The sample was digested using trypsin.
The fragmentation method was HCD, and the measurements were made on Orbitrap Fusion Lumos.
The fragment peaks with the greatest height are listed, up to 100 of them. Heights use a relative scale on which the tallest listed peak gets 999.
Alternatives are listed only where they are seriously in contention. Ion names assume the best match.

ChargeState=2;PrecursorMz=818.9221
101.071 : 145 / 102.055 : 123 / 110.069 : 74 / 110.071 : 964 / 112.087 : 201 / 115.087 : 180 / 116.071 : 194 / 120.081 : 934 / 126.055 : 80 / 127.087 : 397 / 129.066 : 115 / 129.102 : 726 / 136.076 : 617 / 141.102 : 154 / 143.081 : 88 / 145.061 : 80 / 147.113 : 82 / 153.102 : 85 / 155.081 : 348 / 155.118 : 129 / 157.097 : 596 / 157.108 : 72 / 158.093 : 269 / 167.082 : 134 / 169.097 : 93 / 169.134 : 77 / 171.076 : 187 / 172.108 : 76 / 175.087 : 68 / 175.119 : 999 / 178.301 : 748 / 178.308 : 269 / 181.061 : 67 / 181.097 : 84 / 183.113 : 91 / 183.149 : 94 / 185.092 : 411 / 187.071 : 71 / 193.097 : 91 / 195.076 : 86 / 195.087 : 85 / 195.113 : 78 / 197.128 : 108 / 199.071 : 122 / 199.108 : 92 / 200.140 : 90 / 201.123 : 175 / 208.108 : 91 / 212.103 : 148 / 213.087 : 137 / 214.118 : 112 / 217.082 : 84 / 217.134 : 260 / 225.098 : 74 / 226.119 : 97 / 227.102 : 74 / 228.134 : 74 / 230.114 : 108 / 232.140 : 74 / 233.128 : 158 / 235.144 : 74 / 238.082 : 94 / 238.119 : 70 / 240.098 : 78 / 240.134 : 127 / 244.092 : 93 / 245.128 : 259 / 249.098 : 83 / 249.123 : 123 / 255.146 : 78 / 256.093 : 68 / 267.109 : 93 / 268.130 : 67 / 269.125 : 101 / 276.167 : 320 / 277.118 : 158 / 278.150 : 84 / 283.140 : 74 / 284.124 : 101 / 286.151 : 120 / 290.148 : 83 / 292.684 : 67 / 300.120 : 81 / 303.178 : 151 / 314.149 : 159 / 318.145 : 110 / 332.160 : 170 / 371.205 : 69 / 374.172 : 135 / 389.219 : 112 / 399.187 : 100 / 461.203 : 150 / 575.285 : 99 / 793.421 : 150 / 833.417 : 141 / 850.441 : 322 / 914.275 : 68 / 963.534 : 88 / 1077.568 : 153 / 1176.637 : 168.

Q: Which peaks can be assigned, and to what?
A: imm E 102.055 | imm R-NH3 112.087 | imm F 120.081 | imm Y 136.076 | a(2) 157.097 | y(1)-H2O 157.108 | y(1)-NH3 158.093 | b(2)-H2O 167.082 | y(1) 175.119 | b(2) 185.092 | y(2) 276.167 | b(3)-H2O 314.149 | int(GPY) 318.145 | b(3) 332.160 | int(PFE) 374.172 | int(PYK) 389.219 | b(4) 461.203 | y(6) 793.421 | y(7)-NH3 833.417 | y(7) 850.441 | y(8) 963.534 | y(9) 1077.568 | y(10) 1176.637

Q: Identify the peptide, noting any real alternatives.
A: SPFEVNIGPYKETR
Confidence in the match: 99%

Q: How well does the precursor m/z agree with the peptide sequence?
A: theoretical_mz=818.9201; error=+2.4 ppm.

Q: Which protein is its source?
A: Calponin-homology (CH) domain-containing protein (O3P69_012876, A0AAW0TUK1), residues 559 to 572.

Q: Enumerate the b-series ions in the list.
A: b2, b3 and b4.